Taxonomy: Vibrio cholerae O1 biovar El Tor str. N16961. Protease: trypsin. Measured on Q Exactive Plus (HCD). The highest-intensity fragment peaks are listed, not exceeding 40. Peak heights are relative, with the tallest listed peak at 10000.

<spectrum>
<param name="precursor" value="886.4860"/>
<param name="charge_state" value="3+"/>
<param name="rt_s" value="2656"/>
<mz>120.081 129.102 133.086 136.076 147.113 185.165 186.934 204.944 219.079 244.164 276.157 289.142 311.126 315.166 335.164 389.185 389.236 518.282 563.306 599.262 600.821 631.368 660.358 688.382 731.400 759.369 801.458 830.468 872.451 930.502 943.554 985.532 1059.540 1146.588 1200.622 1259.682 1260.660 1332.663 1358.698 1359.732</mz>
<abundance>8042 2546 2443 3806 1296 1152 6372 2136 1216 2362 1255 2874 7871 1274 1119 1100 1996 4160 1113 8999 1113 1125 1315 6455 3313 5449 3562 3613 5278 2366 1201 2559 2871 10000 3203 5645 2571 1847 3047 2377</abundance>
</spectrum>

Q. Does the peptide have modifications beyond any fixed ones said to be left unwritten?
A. Modified: yes (oxidation on M2).

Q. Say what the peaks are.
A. 147.113: y1; 276.157: y2; 389.236: y3; 518.282: y4; 631.368: y5; 688.382: y6; 801.458: y7; 930.502: y8; 1059.540: y9; 1146.588: y10; 1259.682: y11; 219.079: b2; 759.369: b7; 872.451: b8; 985.532: b9; 1200.622: b12; 129.102: y1-H2O; 315.166: internal-TGGV; 389.185: internal-M(ox)LQ

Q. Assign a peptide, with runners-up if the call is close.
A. AM(ox)LQDIAILTGGVVISEEIGLELEK (near certain)

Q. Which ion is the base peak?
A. Assignment for m/z 1146.588: y10, i.e. the last 10 residues (SEEIGLELEK), charge 1+.

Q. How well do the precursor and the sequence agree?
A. The error is +4.4 ppm, given a calculated m/z of 886.4821.